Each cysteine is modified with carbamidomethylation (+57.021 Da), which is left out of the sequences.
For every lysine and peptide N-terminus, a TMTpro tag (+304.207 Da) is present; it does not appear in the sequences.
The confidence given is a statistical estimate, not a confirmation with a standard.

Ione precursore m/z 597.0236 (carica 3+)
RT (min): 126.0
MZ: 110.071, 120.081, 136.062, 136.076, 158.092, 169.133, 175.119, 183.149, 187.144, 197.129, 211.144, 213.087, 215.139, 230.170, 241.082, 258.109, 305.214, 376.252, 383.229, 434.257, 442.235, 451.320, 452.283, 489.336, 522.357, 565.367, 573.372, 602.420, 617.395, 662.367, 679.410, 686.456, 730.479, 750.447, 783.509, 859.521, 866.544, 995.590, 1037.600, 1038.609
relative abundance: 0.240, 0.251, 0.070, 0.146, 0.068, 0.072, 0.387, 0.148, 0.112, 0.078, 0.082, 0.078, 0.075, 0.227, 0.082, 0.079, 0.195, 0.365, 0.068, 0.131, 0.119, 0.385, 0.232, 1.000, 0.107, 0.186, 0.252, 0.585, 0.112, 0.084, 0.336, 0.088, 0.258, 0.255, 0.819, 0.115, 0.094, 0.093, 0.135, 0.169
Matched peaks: 175.119 -> y1; 573.372 -> y5; 686.456 -> y6; 783.509 -> y7; 376.252 -> b1; 489.336 -> b2; 602.420 -> b3; 730.479 -> b4; 859.521 -> b5; 158.092 -> y1-NH3; 866.544 -> y8-CH4SO; 995.590 -> y9-CH4SO; 183.149 -> int(PL-CO); 187.144 -> int(LT-CO); 197.129 -> int(LT-H2O); 211.144 -> int(PL); 215.139 -> int(LT); 258.109 -> int(QE); 383.229 -> int(PLTA); 305.214 -> whole tag
Suggested sequence: ALLQEM[Oxidation]PLTALLR - high
Modifications: oxidation on M6
Theoretical neutral mass: 1788.0504 Da
Error: -0.8 ppm
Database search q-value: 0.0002
Protein match: RNA-binding protein RO60 (RO60, P10155)
Taxon: Homo sapiens

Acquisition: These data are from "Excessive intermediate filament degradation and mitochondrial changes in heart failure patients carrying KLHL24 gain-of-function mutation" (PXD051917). Sample organism: Homo sapiens. Peptides were produced with trypsin as the protease. Measured on Orbitrap Exploris 480 (HCD).